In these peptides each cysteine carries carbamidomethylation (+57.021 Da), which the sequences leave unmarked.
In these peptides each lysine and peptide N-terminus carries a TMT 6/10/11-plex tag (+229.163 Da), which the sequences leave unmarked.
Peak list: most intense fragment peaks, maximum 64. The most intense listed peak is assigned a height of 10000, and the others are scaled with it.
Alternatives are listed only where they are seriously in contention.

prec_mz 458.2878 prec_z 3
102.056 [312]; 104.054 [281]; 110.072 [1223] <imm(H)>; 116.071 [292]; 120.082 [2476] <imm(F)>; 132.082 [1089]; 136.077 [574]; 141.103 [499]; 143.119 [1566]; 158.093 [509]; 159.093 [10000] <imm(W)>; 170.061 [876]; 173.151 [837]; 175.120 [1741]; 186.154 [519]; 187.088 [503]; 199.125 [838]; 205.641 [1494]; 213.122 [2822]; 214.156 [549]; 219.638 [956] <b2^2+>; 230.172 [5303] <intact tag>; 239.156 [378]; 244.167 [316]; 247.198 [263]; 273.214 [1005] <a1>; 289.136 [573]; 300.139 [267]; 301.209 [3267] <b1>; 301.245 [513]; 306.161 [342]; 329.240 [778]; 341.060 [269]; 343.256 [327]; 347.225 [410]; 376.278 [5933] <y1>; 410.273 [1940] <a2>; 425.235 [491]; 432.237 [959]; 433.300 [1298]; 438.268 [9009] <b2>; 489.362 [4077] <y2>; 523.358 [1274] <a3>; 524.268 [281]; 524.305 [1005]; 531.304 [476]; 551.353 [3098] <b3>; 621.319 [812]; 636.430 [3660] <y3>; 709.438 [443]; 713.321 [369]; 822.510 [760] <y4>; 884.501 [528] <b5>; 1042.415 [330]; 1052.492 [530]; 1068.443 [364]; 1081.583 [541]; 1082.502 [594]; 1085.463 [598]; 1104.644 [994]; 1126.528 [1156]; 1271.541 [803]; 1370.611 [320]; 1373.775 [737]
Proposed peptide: AHIWFLK
Chance of being right: 99%
Bond coverage: 6 of 6; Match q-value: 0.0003; Source protein: DNA-directed RNA polymerase subunit beta' (rpoC, Q0K607); Residues: 112-118; Organism: Cupriavidus necator; Precursor neutral mass: 1371.842 Da; Specificity: one end was not made by the enzyme

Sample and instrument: The biological source of the sample is Cupriavidus necator H16. Peptides were produced with trypsin as the protease. Data were collected on Q Exactive. Fragments with a clear isotope pattern were recalculated as singly charged ions.